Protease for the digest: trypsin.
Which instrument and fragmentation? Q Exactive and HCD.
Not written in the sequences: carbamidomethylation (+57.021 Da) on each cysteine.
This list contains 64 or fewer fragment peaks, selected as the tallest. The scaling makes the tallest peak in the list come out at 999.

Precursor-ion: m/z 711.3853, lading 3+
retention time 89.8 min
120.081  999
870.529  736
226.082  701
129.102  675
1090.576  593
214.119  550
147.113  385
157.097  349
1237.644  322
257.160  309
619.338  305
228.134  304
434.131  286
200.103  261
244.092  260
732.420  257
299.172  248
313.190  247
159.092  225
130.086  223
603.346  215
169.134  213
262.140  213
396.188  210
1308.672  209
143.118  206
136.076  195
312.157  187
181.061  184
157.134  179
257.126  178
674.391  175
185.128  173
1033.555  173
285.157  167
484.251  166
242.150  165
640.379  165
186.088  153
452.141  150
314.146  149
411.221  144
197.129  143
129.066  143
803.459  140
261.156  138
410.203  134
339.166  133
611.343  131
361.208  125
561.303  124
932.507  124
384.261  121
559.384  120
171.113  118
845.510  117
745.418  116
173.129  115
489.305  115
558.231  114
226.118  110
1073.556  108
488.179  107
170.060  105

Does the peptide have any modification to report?
No, none to report.

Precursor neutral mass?
In daltons, 2131.134, from (m/z − 1.00728) × 3.

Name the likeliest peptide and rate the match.
- VGGAQAVGALAFGTESINKVDK: almost certain

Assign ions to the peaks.
120.081 is Imm-F; 129.066 is internal GA; 129.102 is a2; 130.086 is y1-17; 143.118 is internal AV-28; 147.113 is y1; 157.097 is b2; 157.134 is internal AL-28; 171.113 is internal AV; 185.128 is internal AL; 186.088 is internal GGA; 200.103 is internal AQ; 214.119 is b3; 228.134 is internal IN; 242.150 is internal GAL; 257.126 is internal GAQ; 257.160 is a4; 262.140 is y2; 285.157 is b4; 299.172 is internal QAV; 313.190 is internal GALA; 314.146 is internal GGAQ; 361.208 is y3; 396.188 is b5-17; 484.251 is b6; 489.305 is y4; 603.346 is y5; 803.459 is y7; 932.507 is y8; 1033.555 is y9; 1073.556 is y10-17; 1090.576 is y10; 1237.644 is y11; 1308.672 is y12

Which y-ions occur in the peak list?
y1, y2, y3, y4, y5, y7, y8, y9, y10, y11 and y12.

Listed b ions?
b2, b3, b4 and b6.

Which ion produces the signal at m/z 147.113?
You are looking at y1 at m/z 147.113, which corresponds to the last residue (K), charge 1+.

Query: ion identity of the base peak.
m/z 120.081 corresponds to Imm-F, i.e. the immonium ion of phenylalanine.